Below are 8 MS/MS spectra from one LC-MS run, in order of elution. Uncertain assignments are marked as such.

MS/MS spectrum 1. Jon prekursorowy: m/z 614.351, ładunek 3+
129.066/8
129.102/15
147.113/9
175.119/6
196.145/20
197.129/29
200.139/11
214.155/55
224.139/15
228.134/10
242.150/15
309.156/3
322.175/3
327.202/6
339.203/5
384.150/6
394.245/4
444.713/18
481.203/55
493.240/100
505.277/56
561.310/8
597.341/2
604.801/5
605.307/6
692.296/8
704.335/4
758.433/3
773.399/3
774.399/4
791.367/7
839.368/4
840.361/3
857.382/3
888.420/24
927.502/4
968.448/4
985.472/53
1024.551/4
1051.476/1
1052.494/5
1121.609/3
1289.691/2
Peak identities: 129.10 = y1-H2O | 200.14 = a2 | 228.13 = b2 | 147.11 = y1 | 561.31 = y10^2+ | 327.20 = b3 | 927.50 = y8 | 1024.55 = y9 | 1121.61 = y10 | 1289.69 = y12
Putative peptide: NLVPKPAPPPSKPNAWK
Confidence: 0.90
Calculated monoisotopic mass: 1840.0359 Da | Protein: Vasculin-like protein 1 (Gpbp1l1, Q6NZP2) | Species: Mus musculus | Observed mass: 1840.031 Da

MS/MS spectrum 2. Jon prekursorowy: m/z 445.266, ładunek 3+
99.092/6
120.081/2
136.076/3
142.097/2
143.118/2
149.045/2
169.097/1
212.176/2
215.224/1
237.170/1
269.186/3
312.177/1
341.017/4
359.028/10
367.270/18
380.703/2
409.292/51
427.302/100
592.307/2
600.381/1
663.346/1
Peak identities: 143.12 = a2 | 120.08 = immonium F | 600.38 = y5
Putative peptide: AVTTFTITVRPK
Confidence: 0.60
Observed mass: 1332.776 Da

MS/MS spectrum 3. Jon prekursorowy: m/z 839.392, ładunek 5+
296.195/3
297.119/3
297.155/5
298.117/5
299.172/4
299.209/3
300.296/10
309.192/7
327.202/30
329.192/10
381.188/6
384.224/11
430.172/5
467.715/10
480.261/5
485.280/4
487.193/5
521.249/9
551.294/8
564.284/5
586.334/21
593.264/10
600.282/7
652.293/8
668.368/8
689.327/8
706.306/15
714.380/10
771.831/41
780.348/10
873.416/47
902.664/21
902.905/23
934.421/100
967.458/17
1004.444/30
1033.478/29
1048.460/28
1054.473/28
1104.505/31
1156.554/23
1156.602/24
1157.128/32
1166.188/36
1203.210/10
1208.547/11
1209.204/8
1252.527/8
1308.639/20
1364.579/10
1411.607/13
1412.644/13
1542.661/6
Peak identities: 934.42 = y9 | 771.83 = y14^2+ | 1104.51 = b20-NH3^2+ | 327.20 = b3 | 1033.48 = y19^2+ | 1048.46 = y10 | 1308.64 = y24^2+ | 706.31 = y13^2+ | 1411.61 = y13 | 1208.55 = y33^3+ | 384.22 = b4 | 593.26 = y11^2+ | 467.72 = y9^2+ | 780.35 = y7 | 521.25 = y5 | 652.29 = y6 | 551.29 = internal PKTSH | 689.33 = y19^3+ | 309.19 = b3-H2O | 1542.66 = y14 | 487.19 = internal GWQD | 430.17 = internal WQD | 299.21 = a3 | 296.20 = internal PVV
Putative peptide: NVLGWQDANSTEFDPKTSHPVVIDMPEHNPGQMGGTMR
Confidence: 0.90
Calculated monoisotopic mass: 4191.9201 Da | Protein: CTP synthase 1 (Ctps1, P70698) | Species: Mus musculus | Observed mass: 4191.924 Da

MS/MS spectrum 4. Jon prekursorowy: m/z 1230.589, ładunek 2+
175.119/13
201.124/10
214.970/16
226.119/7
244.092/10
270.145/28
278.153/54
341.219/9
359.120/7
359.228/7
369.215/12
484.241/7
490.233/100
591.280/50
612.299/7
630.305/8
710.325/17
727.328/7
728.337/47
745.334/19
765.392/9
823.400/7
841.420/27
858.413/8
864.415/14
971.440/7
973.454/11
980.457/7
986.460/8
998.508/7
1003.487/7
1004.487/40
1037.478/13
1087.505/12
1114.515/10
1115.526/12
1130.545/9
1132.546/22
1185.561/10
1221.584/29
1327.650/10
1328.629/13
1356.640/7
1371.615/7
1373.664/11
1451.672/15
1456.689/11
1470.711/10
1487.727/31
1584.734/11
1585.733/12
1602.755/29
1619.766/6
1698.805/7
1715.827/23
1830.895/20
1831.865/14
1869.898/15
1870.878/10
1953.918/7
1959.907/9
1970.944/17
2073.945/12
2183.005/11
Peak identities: 490.23 = y4 | 278.15 = y2 | 591.28 = y5 | 728.34 = y6 | 1004.49 = y8 | 1487.73 = y12 | 1221.58 = precursor-H2O^2+ | 1602.76 = y13 | 270.15 = b3-H2O | 841.42 = y7 | 1715.83 = y14 | 1132.55 = y9 | 745.33 = b7 | 710.33 = y6-H2O | 1970.94 = b17 | 1869.90 = b16 | 1037.48 = y17^2+ | 1328.63 = b12 | 1585.73 = y13-NH3 | 2073.95 = y17 | 369.22 = b4-H2O | 1115.53 = y9-NH3 | 1584.73 = y13-H2O | 973.45 = b9 | 2183.01 = b19 | 1456.69 = b13 | 201.12 = b2 | 1470.71 = y12-NH3 | 244.09 = internal NE | 1959.91 = y16 | 858.41 = b8 | 630.31 = b6 | 727.33 = b7-H2O | 1953.92 = b17-NH3 | 359.12 = internal NED | 1698.81 = y14-NH3 | 484.24 = b5-NH3 | 612.30 = b6-H2O | 971.44 = y16-H2O^2+ | 980.46 = y16^2+ | 823.40 = y7-H2O | 1619.77 = b14
Putative peptide: LSSVNEDLDNQLQYLHTPDMK
Confidence: 0.99
Calculated monoisotopic mass: 2459.1639 Da | Protein: Structural maintenance of chromosomes flexible hinge domain-containing protein 1 (Smchd1, Q6P5D8) | Species: Mus musculus | Observed mass: 2459.163 Da

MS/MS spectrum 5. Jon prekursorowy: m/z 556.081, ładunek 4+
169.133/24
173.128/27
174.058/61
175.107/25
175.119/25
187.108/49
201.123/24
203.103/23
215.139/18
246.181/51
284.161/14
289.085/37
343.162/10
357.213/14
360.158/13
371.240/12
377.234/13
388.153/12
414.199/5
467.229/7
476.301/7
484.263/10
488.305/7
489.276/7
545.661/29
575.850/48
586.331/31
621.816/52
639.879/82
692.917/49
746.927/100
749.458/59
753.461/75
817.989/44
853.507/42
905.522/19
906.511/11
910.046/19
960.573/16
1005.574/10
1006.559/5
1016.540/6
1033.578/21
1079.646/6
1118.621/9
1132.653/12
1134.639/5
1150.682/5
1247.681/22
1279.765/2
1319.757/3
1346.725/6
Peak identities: 749.46 = y13^2+ | 692.92 = y12^2+ | 817.99 = y14^2+ | 853.51 = y15^2+ | 545.66 = y14^3+ | 175.11 = a2 | 175.12 = y1 | 203.10 = b2 | 910.05 = y16^2+ | 960.57 = y17^2+ | 284.16 = b3-H2O
Putative peptide: TTVTLAHLLAAREDLSKIIR
Confidence: 0.90
Calculated monoisotopic mass: 2220.2954 Da | Protein: Protein FAM98B (Fam98b, Q80VD1) | Species: Mus musculus | Observed mass: 2220.295 Da

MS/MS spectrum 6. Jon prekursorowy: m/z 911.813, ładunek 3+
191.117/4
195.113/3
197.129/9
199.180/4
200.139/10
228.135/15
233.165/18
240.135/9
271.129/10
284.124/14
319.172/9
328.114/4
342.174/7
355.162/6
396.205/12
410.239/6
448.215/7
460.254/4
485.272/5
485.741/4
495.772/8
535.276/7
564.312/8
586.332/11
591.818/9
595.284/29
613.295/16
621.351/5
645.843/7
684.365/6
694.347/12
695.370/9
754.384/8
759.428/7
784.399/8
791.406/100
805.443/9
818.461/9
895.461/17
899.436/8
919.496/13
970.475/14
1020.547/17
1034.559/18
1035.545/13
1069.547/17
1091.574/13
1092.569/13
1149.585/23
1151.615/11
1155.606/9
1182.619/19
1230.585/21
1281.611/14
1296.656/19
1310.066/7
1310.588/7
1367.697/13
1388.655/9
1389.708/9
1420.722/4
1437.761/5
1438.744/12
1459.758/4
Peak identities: 1149.59 = y10 | 1182.62 = b11 | 1296.66 = y11 | 1034.56 = y9 | 1069.55 = b10 | 970.48 = b9 | 1367.70 = y12 | 1438.74 = y13 | 818.46 = y7 | 591.82 = b11^2+ | 535.28 = b10^2+ | 342.17 = b4 | 485.74 = b9^2+ | 1420.72 = y13-H2O
Putative peptide: VANGQYSHLVLLAAFDCIDDTKLVK
Confidence: 0.90
Calculated monoisotopic mass: 2732.4207 Da | Observed mass: 2732.417 Da

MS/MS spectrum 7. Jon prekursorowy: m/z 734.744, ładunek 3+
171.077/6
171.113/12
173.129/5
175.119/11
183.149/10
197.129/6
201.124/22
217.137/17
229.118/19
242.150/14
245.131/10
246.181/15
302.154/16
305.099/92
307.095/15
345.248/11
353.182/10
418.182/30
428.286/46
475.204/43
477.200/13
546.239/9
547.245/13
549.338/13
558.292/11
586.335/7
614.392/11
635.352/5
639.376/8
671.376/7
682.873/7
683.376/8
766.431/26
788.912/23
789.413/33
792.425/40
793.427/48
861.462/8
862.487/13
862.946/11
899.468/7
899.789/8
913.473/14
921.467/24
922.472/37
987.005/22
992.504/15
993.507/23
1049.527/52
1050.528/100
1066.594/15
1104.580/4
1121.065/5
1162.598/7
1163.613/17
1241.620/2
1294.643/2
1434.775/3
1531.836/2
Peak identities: 428.29 = y4 | 766.43 = y15^2+ | 201.12 = y2-NH3 | 1066.59 = y10 | 862.49 = y8 | 614.39 = y6 | 558.29 = b6 | 671.38 = b7 | 171.08 = b2-H2O | 1434.78 = y14 | 1531.84 = y15
Putative peptide: STQAAVLPPASIGFTFSVPLAK
Confidence: 0.90
Calculated monoisotopic mass: 2201.2096 Da | Protein: Nuclear pore complex protein Nup153 (Nup153, E9Q3G8) | Species: Mus musculus | Observed mass: 2201.210 Da

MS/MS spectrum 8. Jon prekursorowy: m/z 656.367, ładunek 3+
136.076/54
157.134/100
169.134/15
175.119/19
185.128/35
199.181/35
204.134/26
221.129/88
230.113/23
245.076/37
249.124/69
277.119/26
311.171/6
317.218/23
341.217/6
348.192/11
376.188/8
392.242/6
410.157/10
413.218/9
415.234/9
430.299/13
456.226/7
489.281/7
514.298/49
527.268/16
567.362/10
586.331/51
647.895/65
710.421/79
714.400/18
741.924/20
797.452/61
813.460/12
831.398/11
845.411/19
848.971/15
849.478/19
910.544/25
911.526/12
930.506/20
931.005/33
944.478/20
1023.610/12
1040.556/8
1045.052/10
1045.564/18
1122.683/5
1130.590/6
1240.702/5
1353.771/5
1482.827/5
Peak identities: 710.42 = y6 | 797.45 = y7 | 514.30 = y4 | 199.18 = a2 | 910.54 = y8 | 944.48 = b9 | 845.41 = b8 | 175.12 = y1 | 1023.61 = y9 | 1122.68 = y10
Putative peptide: LLGSMDEVVLLSPVPELR
Confidence: 0.90
Calculated monoisotopic mass: 1966.0809 Da | Protein: Anaphase-promoting complex subunit 1 (Anapc1, P53995) | Species: Mus musculus | Observed mass: 1966.079 Da

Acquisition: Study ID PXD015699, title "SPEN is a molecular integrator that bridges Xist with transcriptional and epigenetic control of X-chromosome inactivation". In terms of species, the sample is from Mus musculus. Sample conditions: material: nuclear extract; extract: GFP-trap immunoprecipitate. Digestion enzyme: trypsin. Spectra from Q Exactive HF-X, fragmentation method HCD.